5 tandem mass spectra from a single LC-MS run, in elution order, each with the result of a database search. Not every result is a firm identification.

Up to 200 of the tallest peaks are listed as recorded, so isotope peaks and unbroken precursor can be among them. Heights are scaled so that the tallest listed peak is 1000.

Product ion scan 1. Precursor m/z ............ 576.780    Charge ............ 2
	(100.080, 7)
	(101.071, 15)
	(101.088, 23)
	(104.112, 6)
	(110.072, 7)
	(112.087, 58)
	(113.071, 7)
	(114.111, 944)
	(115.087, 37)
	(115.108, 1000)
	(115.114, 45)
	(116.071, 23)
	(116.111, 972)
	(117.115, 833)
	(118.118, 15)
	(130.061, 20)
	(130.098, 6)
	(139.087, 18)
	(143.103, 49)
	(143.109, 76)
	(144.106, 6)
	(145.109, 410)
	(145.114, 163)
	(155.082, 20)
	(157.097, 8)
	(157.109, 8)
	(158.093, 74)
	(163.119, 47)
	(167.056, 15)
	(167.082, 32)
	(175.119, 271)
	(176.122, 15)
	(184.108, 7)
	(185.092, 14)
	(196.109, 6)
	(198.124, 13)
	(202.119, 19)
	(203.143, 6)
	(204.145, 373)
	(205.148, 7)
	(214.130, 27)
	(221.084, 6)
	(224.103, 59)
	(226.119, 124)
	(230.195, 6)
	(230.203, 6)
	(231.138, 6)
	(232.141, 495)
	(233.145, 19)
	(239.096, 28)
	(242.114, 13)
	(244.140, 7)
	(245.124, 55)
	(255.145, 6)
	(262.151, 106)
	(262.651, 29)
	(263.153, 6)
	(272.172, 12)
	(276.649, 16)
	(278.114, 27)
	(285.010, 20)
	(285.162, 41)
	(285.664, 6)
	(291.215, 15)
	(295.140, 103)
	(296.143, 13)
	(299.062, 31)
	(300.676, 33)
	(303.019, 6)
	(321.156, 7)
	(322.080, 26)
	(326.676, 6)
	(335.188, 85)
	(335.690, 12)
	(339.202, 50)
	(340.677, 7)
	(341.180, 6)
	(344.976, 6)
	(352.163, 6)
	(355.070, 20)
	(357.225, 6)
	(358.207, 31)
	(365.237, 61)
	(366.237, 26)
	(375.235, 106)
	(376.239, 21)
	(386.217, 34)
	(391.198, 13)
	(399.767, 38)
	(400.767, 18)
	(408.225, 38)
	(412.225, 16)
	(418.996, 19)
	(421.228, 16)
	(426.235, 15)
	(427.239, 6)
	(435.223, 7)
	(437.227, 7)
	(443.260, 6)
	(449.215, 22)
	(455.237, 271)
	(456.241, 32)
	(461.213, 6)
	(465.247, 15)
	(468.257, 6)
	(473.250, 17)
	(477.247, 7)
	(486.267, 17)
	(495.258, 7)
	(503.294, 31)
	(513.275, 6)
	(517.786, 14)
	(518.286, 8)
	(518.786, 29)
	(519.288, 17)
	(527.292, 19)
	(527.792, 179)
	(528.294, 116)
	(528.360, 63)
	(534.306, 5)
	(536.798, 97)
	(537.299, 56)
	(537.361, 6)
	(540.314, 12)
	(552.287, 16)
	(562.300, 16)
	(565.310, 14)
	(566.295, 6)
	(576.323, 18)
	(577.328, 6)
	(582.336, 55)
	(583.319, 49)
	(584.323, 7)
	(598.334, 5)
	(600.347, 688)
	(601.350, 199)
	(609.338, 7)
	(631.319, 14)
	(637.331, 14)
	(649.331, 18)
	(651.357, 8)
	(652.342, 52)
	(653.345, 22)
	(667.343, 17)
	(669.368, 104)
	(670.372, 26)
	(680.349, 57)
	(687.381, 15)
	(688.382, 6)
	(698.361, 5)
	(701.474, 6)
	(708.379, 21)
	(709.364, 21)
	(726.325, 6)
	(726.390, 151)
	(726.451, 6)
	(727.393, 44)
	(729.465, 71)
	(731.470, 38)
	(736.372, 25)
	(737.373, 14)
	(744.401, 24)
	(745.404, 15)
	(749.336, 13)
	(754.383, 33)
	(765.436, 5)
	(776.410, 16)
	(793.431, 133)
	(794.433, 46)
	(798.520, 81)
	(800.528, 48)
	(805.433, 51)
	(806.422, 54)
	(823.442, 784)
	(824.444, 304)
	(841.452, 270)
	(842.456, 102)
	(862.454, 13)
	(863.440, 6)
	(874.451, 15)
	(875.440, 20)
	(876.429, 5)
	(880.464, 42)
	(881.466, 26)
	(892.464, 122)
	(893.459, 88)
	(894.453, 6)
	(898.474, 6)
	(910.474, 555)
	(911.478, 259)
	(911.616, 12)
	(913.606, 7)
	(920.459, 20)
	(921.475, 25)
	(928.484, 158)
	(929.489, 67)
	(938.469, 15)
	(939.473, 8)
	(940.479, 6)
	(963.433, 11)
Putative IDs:
#1 [iTRAQ4plex]-SPGS[Phospho]PQLSR, probability 99%
Cleavages seen: 7 of 8; Species: Mus musculus
Peak annotations: {"175.119": "y1", "262.151": "y2", "375.235": "y3", "503.294": "y4", "600.347": "y5", "300.676": "y5++", "461.213": "y8++", "232.141": "b1", "386.217": "b3", "157.109": "y1-H2O", "158.093": "y1-NH3", "244.140": "y2-H2O", "245.124": "y2-NH3", "357.225": "y3-H2O", "358.207": "y3-NH3", "486.267": "y4-NH3", "582.336": "y5-H2O", "583.319": "y5-NH3", "669.368": "y6-H3PO4", "749.336": "y6-H2O", "335.188": "y6-H3PO4++", "726.390": "y7-H3PO4", "823.442": "y8-H3PO4", "412.225": "y8-H3PO4++", "455.237": "b4-H3PO4", "552.287": "b5-H3PO4", "680.349": "b6-H3PO4", "793.431": "b7-H3PO4", "880.464": "b8-H3PO4", "204.145": "a1", "527.792": "precursor-H3PO4++", "155.082": "PG internal", "198.124": "PQ-CO internal", "226.119": "PQ internal", "322.080": "PGS[Phospho] internal", "339.202": "PQL internal", "426.235": "PQLS internal", "101.071": "imm. Q", "112.087": "imm. R-NH3", "145.109": "tag ion", "114.111": "tag reporter", "115.108": "tag reporter", "115.114": "tag reporter", "116.111": "tag reporter", "117.115": "tag reporter", "118.118": "tag reporter 13C", "176.122": "y1 13C", "205.148": "a1 13C", "233.145": "b1 13C", "263.153": "y2 13C", "335.690": "y6-H3PO4++ 13C", "376.239": "y3 13C", "427.239": "PQLS internal 13C", "456.241": "b4-H3PO4 13C", "528.294": "precursor-H3PO4++ 13C", "584.323": "y5-NH3 13C", "601.350": "y5 13C", "670.372": "y6-H3PO4 13C", "727.393": "y7-H3PO4 13C", "794.433": "b7-H3PO4 13C", "824.444": "y8-H3PO4 13C", "881.466": "b8-H3PO4 13C"}

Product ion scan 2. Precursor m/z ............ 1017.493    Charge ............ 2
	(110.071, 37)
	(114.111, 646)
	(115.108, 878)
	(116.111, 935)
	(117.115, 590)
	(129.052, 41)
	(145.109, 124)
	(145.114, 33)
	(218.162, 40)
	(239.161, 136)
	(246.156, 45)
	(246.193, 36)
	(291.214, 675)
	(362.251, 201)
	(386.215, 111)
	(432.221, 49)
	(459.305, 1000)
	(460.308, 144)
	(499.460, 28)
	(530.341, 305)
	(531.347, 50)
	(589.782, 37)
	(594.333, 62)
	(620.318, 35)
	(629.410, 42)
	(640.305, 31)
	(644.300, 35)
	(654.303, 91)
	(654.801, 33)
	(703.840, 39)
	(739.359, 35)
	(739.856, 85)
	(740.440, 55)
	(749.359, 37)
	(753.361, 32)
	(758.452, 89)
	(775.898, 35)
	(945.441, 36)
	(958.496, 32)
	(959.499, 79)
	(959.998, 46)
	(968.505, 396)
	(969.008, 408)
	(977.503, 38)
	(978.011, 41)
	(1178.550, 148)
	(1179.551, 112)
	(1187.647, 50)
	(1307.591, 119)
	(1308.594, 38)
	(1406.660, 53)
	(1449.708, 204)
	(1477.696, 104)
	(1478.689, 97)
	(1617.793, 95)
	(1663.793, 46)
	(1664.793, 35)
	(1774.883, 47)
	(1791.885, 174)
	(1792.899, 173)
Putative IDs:
#1 [iTRAQ4plex]-TAS[Phospho]FSESRADEVAPAK[iTRAQ4plex], probability 95%
Cleavages seen: 9 of 15; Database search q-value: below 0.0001; Species: Mus musculus
Peak annotations: {"291.214": "y1", "362.251": "y2", "459.305": "y3", "530.341": "y4", "629.410": "y5", "758.452": "y6", "1187.647": "y10", "594.333": "y10++", "775.898": "y13++", "246.156": "b1", "740.440": "y6-H2O", "386.215": "b3-H3PO4", "620.318": "b5-H3PO4", "749.359": "b6-H3PO4", "1178.550": "b10-H3PO4", "589.782": "b10-H3PO4++", "1307.591": "b11-H3PO4", "654.303": "b11-H3PO4++", "1406.660": "b12-H3PO4", "703.840": "b12-H3PO4++", "1477.696": "b13-H3PO4", "739.359": "b13-H3PO4++", "218.162": "a1", "968.505": "precursor-H3PO4++", "145.109": "tag ion", "114.111": "tag reporter", "115.108": "tag reporter", "116.111": "tag reporter", "117.115": "tag reporter", "460.308": "y3 13C", "531.347": "y4 13C", "654.801": "b11-H3PO4++ 13C", "969.008": "precursor-H3PO4++ 13C", "1179.551": "b10-H3PO4 13C", "1308.594": "b11-H3PO4 13C", "1478.689": "b13-H3PO4 13C"}

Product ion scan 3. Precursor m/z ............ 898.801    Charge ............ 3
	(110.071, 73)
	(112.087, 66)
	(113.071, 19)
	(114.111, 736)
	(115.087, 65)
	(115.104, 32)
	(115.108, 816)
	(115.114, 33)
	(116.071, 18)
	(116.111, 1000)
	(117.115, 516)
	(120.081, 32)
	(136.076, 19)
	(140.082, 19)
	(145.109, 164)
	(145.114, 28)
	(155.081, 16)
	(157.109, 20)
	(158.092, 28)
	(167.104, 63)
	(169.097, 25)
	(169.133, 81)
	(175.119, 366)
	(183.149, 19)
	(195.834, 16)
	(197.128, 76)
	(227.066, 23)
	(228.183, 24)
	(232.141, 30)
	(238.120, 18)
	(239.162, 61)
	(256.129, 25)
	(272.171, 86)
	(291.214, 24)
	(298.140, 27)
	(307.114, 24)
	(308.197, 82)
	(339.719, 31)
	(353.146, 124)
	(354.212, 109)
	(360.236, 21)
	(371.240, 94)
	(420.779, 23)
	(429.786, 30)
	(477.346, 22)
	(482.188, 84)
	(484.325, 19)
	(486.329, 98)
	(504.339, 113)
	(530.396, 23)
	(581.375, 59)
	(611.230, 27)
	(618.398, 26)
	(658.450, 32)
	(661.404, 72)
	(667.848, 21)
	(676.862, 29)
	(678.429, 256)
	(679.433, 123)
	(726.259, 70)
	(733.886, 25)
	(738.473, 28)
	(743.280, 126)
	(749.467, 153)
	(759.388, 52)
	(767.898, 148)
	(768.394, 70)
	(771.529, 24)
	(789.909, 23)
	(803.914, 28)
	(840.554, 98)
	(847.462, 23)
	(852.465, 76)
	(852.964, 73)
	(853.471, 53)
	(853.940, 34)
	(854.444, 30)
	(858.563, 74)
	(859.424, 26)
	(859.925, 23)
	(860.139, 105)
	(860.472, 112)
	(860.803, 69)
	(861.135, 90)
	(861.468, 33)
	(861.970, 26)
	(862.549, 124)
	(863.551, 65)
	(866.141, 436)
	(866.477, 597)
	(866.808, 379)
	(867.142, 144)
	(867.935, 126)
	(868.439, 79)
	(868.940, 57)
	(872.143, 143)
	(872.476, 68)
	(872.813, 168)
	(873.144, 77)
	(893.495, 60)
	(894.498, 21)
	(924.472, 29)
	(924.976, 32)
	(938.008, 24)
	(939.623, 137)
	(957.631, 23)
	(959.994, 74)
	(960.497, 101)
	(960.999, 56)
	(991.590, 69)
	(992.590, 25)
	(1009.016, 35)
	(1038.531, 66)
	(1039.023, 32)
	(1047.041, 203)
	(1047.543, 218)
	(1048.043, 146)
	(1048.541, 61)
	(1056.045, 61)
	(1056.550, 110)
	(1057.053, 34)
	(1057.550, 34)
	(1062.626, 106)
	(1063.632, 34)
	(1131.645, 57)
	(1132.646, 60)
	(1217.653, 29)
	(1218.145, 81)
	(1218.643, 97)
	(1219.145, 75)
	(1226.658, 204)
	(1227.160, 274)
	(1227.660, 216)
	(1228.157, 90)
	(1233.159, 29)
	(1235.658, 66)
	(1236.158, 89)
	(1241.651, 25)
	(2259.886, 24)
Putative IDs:
#1 [iTRAQ4plex]-SK[iTRAQ4plex]PYESSQRNS[Phospho]AEIAPPLPVR, probability 60%
#2 [iTRAQ4plex]-SK[iTRAQ4plex]PYESS[Phospho]QRNSAEIAPPLPVR, probability 20%
#3 [iTRAQ4plex]-SK[iTRAQ4plex]PYES[Phospho]SQRNSAEIAPPLPVR, probability 15%
Localization is not certain.
Species: Mus musculus
Peak annotations (first sequence): {"175.119": "y1", "371.240": "y3", "484.325": "y4", "581.375": "y5", "678.429": "y6", "339.719": "y6++", "749.467": "y7", "862.549": "y8", "991.590": "y9", "1062.626": "y10", "232.141": "b1", "504.339": "b2", "893.495": "b5", "157.109": "y1-H2O", "158.092": "y1-NH3", "354.212": "y3-NH3", "661.404": "y6-NH3", "1131.645": "y11-H3PO4", "852.465": "y16-H3PO4++", "1047.041": "y19-H3PO4++", "486.329": "b2-H2O", "667.848": "b9-NH3++", "767.898": "b11-H3PO4++", "867.935": "b13-H3PO4++", "924.472": "b14-H3PO4++", "959.994": "b15-H3PO4++", "866.141": "precursor-H3PO4+++", "169.097": "AP internal", "169.133": "PV-CO internal", "197.128": "PV internal", "308.197": "PPL internal", "112.087": "imm. R-NH3", "136.076": "imm. Y", "145.109": "tag ion", "114.111": "tag reporter", "115.104": "tag reporter", "115.108": "tag reporter", "115.114": "tag reporter", "116.111": "tag reporter", "117.115": "tag reporter", "679.433": "y6 13C", "768.394": "b11-H3PO4++ 13C", "852.964": "y16-H3PO4++ 13C", "853.471": "y16-H3PO4++ 13C2", "863.551": "y8 13C", "866.477": "precursor-H3PO4+++ 13C", "866.808": "precursor-H3PO4+++ 13C2", "867.142": "precursor-H3PO4+++ 13C3", "868.439": "b13-H3PO4++ 13C", "868.940": "b13-H3PO4++ 13C2", "894.498": "b5 13C", "924.976": "b14-H3PO4++ 13C", "960.497": "b15-H3PO4++ 13C", "960.999": "b15-H3PO4++ 13C2", "992.590": "y9 13C", "1047.543": "y19-H3PO4++ 13C", "1048.043": "y19-H3PO4++ 13C2", "1048.541": "y19-H3PO4++ 13C3", "1063.632": "y10 13C", "1132.646": "y11-H3PO4 13C"}

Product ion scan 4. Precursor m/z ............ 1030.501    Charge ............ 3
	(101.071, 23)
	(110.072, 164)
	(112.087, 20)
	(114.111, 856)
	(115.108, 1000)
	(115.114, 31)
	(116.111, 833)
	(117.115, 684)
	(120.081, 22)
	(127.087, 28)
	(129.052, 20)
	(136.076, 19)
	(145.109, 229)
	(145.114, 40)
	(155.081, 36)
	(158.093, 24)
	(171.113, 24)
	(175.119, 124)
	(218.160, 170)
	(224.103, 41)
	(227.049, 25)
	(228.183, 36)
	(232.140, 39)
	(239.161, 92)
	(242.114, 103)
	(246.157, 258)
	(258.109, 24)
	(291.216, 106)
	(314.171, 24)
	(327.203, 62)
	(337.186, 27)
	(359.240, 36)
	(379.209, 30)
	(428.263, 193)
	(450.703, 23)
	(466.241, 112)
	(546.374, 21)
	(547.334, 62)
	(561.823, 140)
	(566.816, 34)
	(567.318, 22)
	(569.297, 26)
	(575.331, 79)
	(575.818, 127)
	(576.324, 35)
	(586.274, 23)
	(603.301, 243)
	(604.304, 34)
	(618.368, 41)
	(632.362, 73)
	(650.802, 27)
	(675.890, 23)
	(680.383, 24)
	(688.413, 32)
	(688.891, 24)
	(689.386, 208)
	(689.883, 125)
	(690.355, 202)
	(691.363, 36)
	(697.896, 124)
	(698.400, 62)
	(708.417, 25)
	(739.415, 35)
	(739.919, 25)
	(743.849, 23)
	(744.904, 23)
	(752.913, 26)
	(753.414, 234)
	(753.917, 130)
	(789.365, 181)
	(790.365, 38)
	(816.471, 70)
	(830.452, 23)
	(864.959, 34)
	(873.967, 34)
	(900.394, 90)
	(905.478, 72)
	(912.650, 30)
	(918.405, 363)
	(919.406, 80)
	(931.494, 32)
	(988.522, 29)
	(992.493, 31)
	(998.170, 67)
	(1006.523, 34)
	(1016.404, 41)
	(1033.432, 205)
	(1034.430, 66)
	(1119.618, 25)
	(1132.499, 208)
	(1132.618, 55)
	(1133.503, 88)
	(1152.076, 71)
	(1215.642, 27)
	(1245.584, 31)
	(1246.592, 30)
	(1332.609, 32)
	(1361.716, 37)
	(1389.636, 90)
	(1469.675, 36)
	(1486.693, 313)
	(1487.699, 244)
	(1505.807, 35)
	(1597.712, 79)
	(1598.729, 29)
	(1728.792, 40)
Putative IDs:
#1 [iTRAQ4plex]-TLS[Phospho]FDTSK[iTRAQ4plex]LNQPGSIVDEGEHSFGR, probability 98%
Cleavages seen: 16 of 24; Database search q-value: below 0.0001; Species: Mus musculus
Peak annotations: {"175.119": "y1", "232.140": "y2", "379.209": "y3", "466.241": "y4", "603.301": "y5", "789.365": "y7", "918.405": "y8", "1033.432": "y9", "1132.499": "y10", "1245.584": "y11", "1332.609": "y12", "1389.636": "y13", "1486.693": "y14", "743.849": "y14++", "1728.792": "y16", "246.157": "b1", "359.240": "b2", "158.093": "y1-NH3", "586.274": "y5-NH3", "900.394": "y8-H2O", "450.703": "y8-H2O++", "1016.404": "y9-NH3", "1469.675": "y14-NH3", "1597.712": "y15-NH3", "428.263": "b3-H3PO4", "575.331": "b4-H3PO4", "690.355": "b5-H3PO4", "575.818": "b8-H3PO4++", "632.362": "b9-H3PO4++", "689.386": "b10-H3PO4++", "1505.807": "b11-H3PO4", "753.414": "b11-H3PO4++", "830.452": "b13-H3PO4++", "873.967": "b14-H3PO4++", "218.160": "a1", "127.087": "PG-CO internal", "155.081": "PG internal", "224.103": "PGS-H2O internal", "242.114": "PGS internal", "569.297": "PGSIVD internal", "101.071": "imm. Q", "110.072": "imm. H", "112.087": "imm. R-NH3", "120.081": "imm. F", "145.109": "tag ion", "114.111": "tag reporter", "115.108": "tag reporter", "115.114": "tag reporter", "116.111": "tag reporter", "117.115": "tag reporter", "576.324": "b8-H3PO4++ 13C", "604.304": "y5 13C", "689.883": "b10-H3PO4++ 13C", "691.363": "b5-H3PO4 13C", "753.917": "b11-H3PO4++ 13C", "790.365": "y7 13C", "919.406": "y8 13C", "1034.430": "y9 13C", "1133.503": "y10 13C", "1246.592": "y11 13C", "1487.699": "y14 13C"}

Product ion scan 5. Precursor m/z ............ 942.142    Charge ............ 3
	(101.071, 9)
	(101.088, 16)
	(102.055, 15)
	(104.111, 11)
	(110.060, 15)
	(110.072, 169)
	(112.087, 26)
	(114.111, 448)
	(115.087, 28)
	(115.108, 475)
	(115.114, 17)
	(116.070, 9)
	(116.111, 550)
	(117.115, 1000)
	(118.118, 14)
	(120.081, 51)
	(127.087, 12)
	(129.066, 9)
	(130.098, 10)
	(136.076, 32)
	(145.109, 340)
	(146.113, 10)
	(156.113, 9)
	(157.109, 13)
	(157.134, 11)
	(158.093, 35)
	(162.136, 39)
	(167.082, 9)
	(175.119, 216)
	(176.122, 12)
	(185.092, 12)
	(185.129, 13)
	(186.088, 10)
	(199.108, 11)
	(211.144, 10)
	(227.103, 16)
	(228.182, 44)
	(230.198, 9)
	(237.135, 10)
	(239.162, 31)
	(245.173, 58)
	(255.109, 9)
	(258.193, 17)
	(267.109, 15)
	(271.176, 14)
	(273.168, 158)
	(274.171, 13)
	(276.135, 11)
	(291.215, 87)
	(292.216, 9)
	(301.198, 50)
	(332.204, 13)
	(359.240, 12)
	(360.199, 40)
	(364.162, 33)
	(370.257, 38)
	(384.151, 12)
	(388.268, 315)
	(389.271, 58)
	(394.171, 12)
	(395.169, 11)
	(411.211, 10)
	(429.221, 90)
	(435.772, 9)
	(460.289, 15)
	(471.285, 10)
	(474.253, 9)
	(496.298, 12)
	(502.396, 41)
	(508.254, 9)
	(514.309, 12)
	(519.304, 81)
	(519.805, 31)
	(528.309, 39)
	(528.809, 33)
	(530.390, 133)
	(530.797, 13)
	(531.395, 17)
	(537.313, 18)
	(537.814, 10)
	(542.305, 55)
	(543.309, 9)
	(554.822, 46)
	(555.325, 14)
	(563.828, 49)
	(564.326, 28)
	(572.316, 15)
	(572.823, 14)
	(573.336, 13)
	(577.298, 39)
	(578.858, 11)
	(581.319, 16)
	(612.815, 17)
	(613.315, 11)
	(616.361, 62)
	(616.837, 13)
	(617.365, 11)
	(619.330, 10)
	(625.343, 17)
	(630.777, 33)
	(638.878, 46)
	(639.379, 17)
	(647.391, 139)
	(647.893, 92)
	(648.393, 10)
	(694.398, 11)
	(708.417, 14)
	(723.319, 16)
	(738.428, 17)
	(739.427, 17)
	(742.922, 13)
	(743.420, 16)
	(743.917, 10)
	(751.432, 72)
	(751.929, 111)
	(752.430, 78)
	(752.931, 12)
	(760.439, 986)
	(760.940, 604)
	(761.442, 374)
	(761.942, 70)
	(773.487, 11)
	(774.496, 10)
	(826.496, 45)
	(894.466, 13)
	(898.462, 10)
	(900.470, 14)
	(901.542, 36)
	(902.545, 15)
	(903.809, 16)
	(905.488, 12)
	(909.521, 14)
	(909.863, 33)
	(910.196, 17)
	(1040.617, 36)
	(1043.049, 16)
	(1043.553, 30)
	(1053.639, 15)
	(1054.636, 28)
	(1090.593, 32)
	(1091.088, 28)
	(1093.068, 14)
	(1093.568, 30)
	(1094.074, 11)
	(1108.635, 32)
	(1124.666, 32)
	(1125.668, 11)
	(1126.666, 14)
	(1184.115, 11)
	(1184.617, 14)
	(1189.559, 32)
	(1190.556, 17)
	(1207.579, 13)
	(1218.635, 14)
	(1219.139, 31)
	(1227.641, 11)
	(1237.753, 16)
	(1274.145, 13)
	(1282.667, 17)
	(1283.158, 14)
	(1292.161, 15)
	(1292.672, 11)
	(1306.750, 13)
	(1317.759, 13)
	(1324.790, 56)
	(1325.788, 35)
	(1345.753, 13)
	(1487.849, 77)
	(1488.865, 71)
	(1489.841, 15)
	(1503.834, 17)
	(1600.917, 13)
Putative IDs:
#1 [iTRAQ4plex]-QSS[Phospho]LTFQSSDPEHVRQSLLTAIR, probability 85%
#2 something unlisted, probability 15%
Cleavages seen: 11 of 22; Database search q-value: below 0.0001; Species: Mus musculus
Peak annotations: {"175.119": "y1", "359.240": "y3", "460.289": "y4", "773.487": "y7", "901.542": "y8", "578.858": "y10++", "647.391": "y11++", "760.439": "y13++", "1093.068": "y19++", "273.168": "b1", "360.199": "b2", "157.109": "y1-H2O", "158.093": "y1-NH3", "271.176": "y2-NH3", "1040.617": "y9-NH3", "638.878": "y11-NH3++", "751.432": "y13-H2O++", "751.929": "y13-NH3++", "1184.115": "y21-H3PO4++", "1227.641": "y22-H3PO4++", "429.221": "b3-H3PO4", "542.305": "b4-H3PO4", "723.319": "b5-H2O", "1207.579": "b10-H3PO4", "245.173": "a1", "332.204": "a2", "157.134": "AI-CO internal", "185.129": "AI internal", "199.108": "PE-CO internal", "227.103": "PE internal", "237.135": "HV internal", "267.109": "EH internal", "276.135": "FQ internal", "364.162": "PEH internal", "619.330": "PEHVR internal", "101.071": "imm. Q", "102.055": "imm. E", "110.072": "imm. H", "112.087": "imm. R-NH3", "120.081": "imm. F", "145.109": "tag ion", "114.111": "tag reporter", "115.108": "tag reporter", "115.114": "tag reporter", "116.111": "tag reporter", "117.115": "tag reporter", "118.118": "tag reporter 13C", "146.113": "tag ion 13C", "176.122": "y1 13C", "274.171": "b1 13C", "543.309": "b4-H3PO4 13C", "639.379": "y11-NH3++ 13C", "647.893": "y11++ 13C", "648.393": "y11++ 13C2", "752.430": "y13-NH3++ 13C", "752.931": "y13-NH3++ 13C2", "760.940": "y13++ 13C", "761.442": "y13++ 13C2", "761.942": "y13++ 13C3", "774.496": "y7 13C", "902.545": "y8 13C", "1093.568": "y19++ 13C", "1094.074": "y19++ 13C2", "1184.617": "y21-H3PO4++ 13C"}

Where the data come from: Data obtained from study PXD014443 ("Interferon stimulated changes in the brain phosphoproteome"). Sample from Mus musculus. Experimental condition: material: primary astrocytes; extract: singly phosphorylated peptides; fraction: 2. Enzymatic digestion was performed using trypsin. Data were collected on Q Exactive.